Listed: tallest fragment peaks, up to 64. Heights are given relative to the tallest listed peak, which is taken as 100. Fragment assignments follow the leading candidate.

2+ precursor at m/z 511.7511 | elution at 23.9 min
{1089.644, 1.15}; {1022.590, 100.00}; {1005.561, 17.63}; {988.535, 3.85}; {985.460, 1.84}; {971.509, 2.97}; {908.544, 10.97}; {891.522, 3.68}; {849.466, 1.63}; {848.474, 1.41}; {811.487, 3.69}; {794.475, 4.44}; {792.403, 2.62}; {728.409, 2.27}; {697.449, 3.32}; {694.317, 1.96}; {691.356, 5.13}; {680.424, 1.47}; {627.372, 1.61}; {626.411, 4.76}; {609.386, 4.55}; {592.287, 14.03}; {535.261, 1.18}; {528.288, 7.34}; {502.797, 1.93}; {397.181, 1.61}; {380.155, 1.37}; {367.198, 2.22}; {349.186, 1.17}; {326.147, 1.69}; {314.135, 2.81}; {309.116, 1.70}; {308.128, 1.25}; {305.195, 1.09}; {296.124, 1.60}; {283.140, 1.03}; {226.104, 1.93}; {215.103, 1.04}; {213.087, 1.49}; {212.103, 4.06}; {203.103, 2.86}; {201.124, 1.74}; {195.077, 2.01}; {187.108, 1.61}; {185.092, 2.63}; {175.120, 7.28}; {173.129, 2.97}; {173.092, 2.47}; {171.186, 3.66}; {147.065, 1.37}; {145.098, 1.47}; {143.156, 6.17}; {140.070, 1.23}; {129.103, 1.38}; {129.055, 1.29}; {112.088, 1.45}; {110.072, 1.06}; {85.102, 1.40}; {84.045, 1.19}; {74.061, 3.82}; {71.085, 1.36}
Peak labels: 175.120: y1, 535.261: y4, 592.287: y5, 691.356: y6, 792.403: y7, 528.288: y5-CH4SO, 728.409: y7-CH4SO, 213.087: b2-H2O, 314.135: b3-H2O, 203.103: a2, 74.061: T immonium, 84.045: E-H2O immonium, 112.088: R-NH3 immonium
Top candidate: ETTVGNM(ox)VR
How sure: probable
Modifications: oxidation on M7; Chemical formula: C40H71N13O16S; Calculated mass: 1021.4862 Da; Precursor mass error: +1.4 ppm; Share of listed intensity explained: 19%; Bonds covered: 5 of 8; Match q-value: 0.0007; Source protein: Translation initiation factor eIF2B subunit beta (EIF2B2, P49770); Taxon: Homo sapiens; Order not fixed by the main ion series: E1-T2, N6-V8
Probable co-eluting peptide: NPNAPVVRR, charge 2, m/z 511.80; its peaks: 212.103: b2, 326.147: b3, 397.181: b4, 626.411: y5, 697.449: y6, 811.487: y7, 848.474: b8, 908.544: y8

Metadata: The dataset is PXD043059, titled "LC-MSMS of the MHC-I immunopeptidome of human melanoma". Sample: Homo sapiens. The sample: extract: MHC class I immunoprecipitated peptides. Protease digestion: not performed. Source instrument: orbitrap.